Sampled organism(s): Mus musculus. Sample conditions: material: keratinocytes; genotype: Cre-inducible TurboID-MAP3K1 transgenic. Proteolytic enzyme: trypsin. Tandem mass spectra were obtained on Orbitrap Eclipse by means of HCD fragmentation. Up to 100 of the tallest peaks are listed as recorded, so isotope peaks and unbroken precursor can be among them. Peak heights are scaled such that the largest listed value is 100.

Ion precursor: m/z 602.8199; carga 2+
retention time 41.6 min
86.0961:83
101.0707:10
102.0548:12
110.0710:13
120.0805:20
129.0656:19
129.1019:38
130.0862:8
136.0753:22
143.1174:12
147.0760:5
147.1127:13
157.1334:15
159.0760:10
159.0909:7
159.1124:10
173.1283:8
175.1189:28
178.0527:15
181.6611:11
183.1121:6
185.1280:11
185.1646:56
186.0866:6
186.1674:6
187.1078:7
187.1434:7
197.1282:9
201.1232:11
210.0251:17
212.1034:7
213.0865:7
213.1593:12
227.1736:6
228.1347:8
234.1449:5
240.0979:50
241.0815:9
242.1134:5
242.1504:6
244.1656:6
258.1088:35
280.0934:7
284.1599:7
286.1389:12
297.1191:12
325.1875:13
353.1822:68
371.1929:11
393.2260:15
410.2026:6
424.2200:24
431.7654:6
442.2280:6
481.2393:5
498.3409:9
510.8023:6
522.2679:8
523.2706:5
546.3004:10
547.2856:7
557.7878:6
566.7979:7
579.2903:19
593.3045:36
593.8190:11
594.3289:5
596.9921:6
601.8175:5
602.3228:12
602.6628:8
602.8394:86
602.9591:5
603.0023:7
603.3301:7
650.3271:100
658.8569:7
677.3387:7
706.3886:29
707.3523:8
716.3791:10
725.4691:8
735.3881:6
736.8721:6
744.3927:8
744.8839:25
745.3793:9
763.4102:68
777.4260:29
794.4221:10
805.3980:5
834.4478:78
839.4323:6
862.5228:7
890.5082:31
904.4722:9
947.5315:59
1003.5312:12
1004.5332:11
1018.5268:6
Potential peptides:
- EQLAIAE(cam)FAR: 0.70
Ion assignments: 650.3271 y5, 86.0961 imm. L/I, 834.4478 y7, 353.1822 b3-H2O, 763.4102 y6, 947.5315 y8, 240.0979 b2-H2O, 258.1088 b2, 175.1189 y1, 424.2200 b4-H2O, 120.0805 imm. F, 579.2903 y4, 157.1334 internal LA-CO, 393.2260 y3, 102.0548 a1, 371.1929 b3, 593.8190 precursor-H2O^2+, 185.1280 internal LA, 101.0707 imm. Q, 241.0815 b2-NH3, 442.2280 b4, 242.1504 internal QL